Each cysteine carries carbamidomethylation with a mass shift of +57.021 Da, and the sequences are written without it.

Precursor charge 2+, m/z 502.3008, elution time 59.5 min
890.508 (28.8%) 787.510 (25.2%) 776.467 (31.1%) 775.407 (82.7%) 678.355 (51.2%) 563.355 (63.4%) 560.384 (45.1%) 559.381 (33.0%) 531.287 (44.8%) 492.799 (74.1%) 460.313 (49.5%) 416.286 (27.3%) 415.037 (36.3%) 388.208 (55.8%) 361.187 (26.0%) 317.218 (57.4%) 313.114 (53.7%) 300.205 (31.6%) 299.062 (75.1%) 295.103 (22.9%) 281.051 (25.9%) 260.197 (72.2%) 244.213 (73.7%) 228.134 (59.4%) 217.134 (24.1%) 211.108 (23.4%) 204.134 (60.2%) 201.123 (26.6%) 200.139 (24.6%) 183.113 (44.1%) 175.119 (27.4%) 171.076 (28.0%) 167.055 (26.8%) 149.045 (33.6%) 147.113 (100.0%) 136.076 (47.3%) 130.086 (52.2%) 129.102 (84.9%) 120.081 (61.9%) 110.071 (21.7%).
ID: LNNVFVIGK
How sure: confident
Elemental formula: C47H78N12O12
Calculated mass: 1002.5862 Da
Share of listed intensity explained: 38%
Cleavages seen: 7 of 8
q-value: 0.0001
Residues whose order the peaks leave open: N3-V4
Peak annotations:
890.508 (28.8%)(y8) 787.510 (25.2%)(unassigned) 776.467 (31.1%)(y7) 775.407 (82.7%)(unassigned) 678.355 (51.2%)(unassigned) 563.355 (63.4%)(y5) 560.384 (45.1%)(unassigned) 559.381 (33.0%)(unassigned) 531.287 (44.8%)(unassigned) 492.799 (74.1%)(unassigned) 460.313 (49.5%)(unassigned) 416.286 (27.3%)(y4) 415.037 (36.3%)(unassigned) 388.208 (55.8%)(unassigned) 361.187 (26.0%)(internal NVF) 317.218 (57.4%)(y3) 313.114 (53.7%)(unassigned) 300.205 (31.6%)(unassigned) 299.062 (75.1%)(unassigned) 295.103 (22.9%)(unassigned) 281.051 (25.9%)(unassigned) 260.197 (72.2%)(unassigned) 244.213 (73.7%)(unassigned) 228.134 (59.4%)(b2) 217.134 (24.1%)(unassigned) 211.108 (23.4%)(b2-NH3) 204.134 (60.2%)(y2) 201.123 (26.6%)(unassigned) 200.139 (24.6%)(a2) 183.113 (44.1%)(unassigned) 175.119 (27.4%)(unassigned) 171.076 (28.0%)(unassigned) 167.055 (26.8%)(unassigned) 149.045 (33.6%)(unassigned) 147.113 (100.0%)(y1) 136.076 (47.3%)(unassigned) 130.086 (52.2%)(y1-NH3) 129.102 (84.9%)(y1-H2O) 120.081 (61.9%)(F immonium) 110.071 (21.7%)(unassigned).

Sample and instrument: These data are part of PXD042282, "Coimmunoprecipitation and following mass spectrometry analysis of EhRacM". The origin of the sample is Entamoeba histolytica HM-1:IMSS. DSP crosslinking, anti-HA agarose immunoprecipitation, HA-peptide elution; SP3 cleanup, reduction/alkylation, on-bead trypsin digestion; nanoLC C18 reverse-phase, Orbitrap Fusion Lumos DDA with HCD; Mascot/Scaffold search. Sample conditions: strain: HM-1:IMSS; material: trophozoites; genotype: empty vector (pEhEx-HA mock); treatment: DSP crosslinking; medium: BIS medium; extract: anti-HA co-immunoprecipitation eluate. Digested with trypsin. MS/MS acquired on Orbitrap Fusion Lumos.